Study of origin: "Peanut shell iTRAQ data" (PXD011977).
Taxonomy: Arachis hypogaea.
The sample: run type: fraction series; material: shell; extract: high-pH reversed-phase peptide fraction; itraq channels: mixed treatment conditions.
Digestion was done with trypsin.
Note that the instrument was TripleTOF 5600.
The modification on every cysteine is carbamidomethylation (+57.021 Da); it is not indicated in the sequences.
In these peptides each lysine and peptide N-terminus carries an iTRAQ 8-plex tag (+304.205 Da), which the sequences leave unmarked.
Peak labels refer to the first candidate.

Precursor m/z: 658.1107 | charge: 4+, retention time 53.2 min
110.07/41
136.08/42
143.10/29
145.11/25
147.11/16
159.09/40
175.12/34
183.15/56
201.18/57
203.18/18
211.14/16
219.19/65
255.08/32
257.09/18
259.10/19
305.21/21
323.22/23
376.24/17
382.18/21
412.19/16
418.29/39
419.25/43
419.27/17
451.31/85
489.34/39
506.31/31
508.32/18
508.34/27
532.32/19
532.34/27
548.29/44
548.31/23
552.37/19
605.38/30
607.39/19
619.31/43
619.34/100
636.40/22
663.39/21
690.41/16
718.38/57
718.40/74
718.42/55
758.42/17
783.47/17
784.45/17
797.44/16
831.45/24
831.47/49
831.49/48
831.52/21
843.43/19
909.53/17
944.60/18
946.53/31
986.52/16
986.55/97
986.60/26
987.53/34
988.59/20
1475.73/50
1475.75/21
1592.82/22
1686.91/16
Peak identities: 175.12 [y1 +R]; 506.31 [y4 +AFI]; 605.38 [y5 +V]; 986.55 [y8 +PFH]; 1475.75 [y13]; 843.43 [y15++ +PI]; 419.25 [b1 +N]; 548.29 [b2 +E]; 619.34 [b3 +A]; 718.40 [b4 +V]; 831.49 [b5 +L]; 110.07 [imm H]; 305.21 [cleaved tag]
Candidates:
  NEAVLLPIN[Deamidated]GSMVPFHVAFIR | 60%
  NEAVLLPINGSMVPFHVAFIR at M+1 | 5%
  something else | 35%
Either deamidation, or the instrument picked a heavier isotope.
Neutral mass: 2628.414 Da